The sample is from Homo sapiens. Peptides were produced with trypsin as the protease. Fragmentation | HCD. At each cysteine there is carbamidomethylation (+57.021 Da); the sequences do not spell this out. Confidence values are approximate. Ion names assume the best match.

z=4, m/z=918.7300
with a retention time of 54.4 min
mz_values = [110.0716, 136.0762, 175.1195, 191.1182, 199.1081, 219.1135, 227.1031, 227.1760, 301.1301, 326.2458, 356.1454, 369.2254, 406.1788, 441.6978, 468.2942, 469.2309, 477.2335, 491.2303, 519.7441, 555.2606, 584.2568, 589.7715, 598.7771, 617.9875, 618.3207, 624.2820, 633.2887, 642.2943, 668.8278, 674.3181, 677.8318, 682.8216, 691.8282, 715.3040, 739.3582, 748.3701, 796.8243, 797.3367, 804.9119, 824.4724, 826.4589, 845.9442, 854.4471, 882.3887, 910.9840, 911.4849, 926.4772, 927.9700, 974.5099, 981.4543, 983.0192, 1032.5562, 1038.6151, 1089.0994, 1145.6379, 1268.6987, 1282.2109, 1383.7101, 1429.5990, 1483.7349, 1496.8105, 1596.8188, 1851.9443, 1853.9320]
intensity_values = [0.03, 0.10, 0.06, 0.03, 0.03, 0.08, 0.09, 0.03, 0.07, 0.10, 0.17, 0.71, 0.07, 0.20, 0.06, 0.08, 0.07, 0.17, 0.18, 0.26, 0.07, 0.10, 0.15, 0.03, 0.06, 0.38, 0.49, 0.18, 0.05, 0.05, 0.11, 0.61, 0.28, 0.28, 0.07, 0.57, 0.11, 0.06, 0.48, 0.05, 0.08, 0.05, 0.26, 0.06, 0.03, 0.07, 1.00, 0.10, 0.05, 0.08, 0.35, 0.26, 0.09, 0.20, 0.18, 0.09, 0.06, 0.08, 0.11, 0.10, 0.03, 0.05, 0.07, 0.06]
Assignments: 175.1195 y1, 369.2254 y3, 468.2942 y4, 824.4724 y7, 1038.6151 y9, 1268.6987 y11, 1496.8105 y13, 1851.9443 y16, 926.4772 y16^2, 617.9875 y16^3, 983.0192 y17^2, 1032.5562 y18^2, 1089.0994 y19^2, 1145.6379 y20^2, 1282.2109 y23^2, 301.1301 b2, 406.1788 b8^2, 882.3887 b9, 441.6978 b9^2, 981.4543 b10, 491.2303 b10^2, 519.7441 b11^2, 555.2606 b12^2, 598.7771 b13^2, 642.2943 b14^2, 691.8282 b15^2, 748.3701 b16^2, 804.9119 b17^2, 854.4471 b18^2, 910.9840 b19^2, 974.5099 y17-17^2, 589.7715 b13-18^2, 633.2887 b14-18^2, 682.8216 b15-18^2, 739.3582 b16-18^2, 199.1081 int(PE-28), 227.1031 int(PE), 227.1760 int(LL), 326.2458 int(VLL), 356.1454 int(PEE), 469.2309 int(LPEE), 584.2568 int(PEELD), 110.0716 H immonium, 136.0762 Y immonium, 618.3207 y16^3 13C
Ranking:
1. HYASHTGGAVGASSVLLVLPEELDTETINNKVPPR - 0.90
Chemical formula: C161H259N45O53; Monoisotopic mass: 3670.8955 Da; Precursor mass error: -1.3 ppm; Backbone bonds with an ion: 20 of 34; From protein: Serine beta-lactamase-like protein LACTB, mitochondrial (LACTB, P83111); Protein positions: 481-515; Neutral mass: 3670.891 Da; Order taken from the database: H1-Y2, A3-G8, P20-E22, L23-D24, T25-E26, T27-I28, N29-K31